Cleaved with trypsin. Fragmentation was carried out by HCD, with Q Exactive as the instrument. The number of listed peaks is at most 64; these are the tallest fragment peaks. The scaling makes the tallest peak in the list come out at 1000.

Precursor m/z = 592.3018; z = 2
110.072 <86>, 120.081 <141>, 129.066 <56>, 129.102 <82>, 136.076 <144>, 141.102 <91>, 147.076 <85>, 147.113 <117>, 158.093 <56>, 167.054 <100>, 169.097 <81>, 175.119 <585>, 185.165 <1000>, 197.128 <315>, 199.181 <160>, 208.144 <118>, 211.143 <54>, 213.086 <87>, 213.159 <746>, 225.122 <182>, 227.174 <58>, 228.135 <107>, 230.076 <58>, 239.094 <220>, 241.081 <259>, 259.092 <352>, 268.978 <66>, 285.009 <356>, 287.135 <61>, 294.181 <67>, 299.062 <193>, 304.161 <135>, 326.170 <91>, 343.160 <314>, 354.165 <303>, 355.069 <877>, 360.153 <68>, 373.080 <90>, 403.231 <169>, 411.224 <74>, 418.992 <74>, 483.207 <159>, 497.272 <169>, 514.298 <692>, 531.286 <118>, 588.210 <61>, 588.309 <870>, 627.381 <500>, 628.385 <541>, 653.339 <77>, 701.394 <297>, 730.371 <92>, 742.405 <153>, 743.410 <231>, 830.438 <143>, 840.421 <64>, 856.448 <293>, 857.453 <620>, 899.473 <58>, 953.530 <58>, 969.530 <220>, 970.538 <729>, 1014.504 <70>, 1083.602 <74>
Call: (-17.03)-QLEELGQVER
Confidence in the match: 99%
Molecular formula: C50H82N14O19 | Theoretical neutral mass: 1182.5881 Da | Precursor mass error: +0.8 ppm | Share of listed intensity explained: 24% | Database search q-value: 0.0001 | Observed mass: 1182.589 Da | Order not fixed by the main ion series: Q1-L2
Fragment ions: 175.119 [y1] | 304.161 [y2] | 403.231 [y3] | 531.286 [y4] | 588.309 [y5] | 701.394 [y6] | 830.438 [y7] | 225.122 [b2] | 354.165 [b3] | 483.207 [b4] | 158.093 [y1-NH3] | 287.135 [y2-NH3] | 197.128 [a2] | 326.170 [a3]